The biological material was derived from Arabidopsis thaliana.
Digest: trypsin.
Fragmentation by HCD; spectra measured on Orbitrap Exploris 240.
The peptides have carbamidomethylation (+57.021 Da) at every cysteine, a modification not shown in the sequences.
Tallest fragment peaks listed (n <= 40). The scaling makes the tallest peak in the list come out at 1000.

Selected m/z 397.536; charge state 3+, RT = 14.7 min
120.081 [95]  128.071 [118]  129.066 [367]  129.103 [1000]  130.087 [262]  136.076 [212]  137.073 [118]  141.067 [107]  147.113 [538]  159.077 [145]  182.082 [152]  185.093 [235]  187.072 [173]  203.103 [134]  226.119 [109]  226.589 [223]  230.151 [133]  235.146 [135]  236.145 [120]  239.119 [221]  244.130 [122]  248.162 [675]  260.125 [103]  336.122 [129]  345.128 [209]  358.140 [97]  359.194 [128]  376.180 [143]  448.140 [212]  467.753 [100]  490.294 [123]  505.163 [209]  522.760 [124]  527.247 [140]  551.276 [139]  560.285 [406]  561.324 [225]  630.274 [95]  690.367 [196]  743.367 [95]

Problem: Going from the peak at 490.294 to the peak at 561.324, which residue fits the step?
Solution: Taking the difference yields 71.030, in agreement with alanine (A), residue mass 71.037.

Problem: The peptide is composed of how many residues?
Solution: 11 amino acid residues.

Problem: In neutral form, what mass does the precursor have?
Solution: A neutral mass of 1189.586 Da follows from (m/z − 1.00728) × 3.

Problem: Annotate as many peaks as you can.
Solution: 147.113 y1+ +K, 248.162 y2+ +T, 490.294 y4+ +LE, 561.324 y5+ +A, 690.367 y6+ +E, 560.285 y10++, 129.066 b2+ +AG, 630.274 b6+, 129.103 y1-H2O+, 130.087 y1-NH3+, 230.151 y2-H2O+, 359.194 y3-H2O+, 522.760 y9-H2O++, 551.276 y10-H2O++, 159.077 internal-GE-CO, 187.072 internal-GE, 244.130 internal-DK

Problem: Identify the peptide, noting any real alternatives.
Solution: AGEDKEALETK
Assignment confidence: 0.99

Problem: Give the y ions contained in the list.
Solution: y1, y2, y4, y5, y6 and y10.